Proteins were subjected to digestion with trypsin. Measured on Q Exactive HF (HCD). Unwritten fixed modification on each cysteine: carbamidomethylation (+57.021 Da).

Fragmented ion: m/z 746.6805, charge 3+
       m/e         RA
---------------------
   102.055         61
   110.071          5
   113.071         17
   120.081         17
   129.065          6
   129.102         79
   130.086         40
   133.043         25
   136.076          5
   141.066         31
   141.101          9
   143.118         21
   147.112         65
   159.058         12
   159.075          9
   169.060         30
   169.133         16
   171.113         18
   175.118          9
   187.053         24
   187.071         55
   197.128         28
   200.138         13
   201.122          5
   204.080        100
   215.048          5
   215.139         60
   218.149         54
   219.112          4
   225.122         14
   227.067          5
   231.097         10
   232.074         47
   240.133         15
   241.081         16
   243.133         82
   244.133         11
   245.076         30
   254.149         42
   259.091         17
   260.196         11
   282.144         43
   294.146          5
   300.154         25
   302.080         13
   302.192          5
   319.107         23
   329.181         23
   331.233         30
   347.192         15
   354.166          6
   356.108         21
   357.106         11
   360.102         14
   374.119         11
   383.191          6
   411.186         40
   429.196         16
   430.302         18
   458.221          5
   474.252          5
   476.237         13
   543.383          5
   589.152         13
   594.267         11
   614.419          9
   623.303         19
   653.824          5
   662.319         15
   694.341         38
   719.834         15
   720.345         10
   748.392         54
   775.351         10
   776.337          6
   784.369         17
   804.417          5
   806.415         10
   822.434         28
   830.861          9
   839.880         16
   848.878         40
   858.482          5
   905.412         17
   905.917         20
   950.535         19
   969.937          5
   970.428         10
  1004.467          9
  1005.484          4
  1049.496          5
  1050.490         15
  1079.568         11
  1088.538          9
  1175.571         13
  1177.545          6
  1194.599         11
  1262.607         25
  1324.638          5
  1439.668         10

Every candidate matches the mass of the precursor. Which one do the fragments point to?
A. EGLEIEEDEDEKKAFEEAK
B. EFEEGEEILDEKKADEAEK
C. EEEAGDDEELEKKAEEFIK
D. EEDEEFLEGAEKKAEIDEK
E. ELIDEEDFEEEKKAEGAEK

A
Matched b and y ion counts: 19 for A, 3 for B, 4 for C, 3 for D and 3 for E.

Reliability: near certain
Peak assignments: a1 (102.055), imm F (120.081), y1-18 (129.102), y1-17 (130.086), y1 (147.112), a2 (159.075), b2-18 (169.060), b2 (187.071), y2-18 (200.138), y2-17 (201.122), y2 (218.149), b3-18 (282.144), b3 (300.154), y3-18 (329.181), y3 (347.192), EED-18 internal (356.108), DED internal (360.102), EED internal (374.119), b4-18 (411.186), b4 (429.196), y4-18 (458.221), y4 (476.237), y5 (623.303), y11(2+) (662.319), y6 (694.341), y12(2+) (719.834), y13-18(2+) (775.351), y13(2+) (784.369), y7-18 (804.417), y7 (822.434), y14-18(2+) (839.880), y14(2+) (848.878), y15(2+) (905.412), y15(2+) M+1 (905.917), y8 (950.535), y16(2+) (969.937), y9 (1079.568), y10 (1194.599)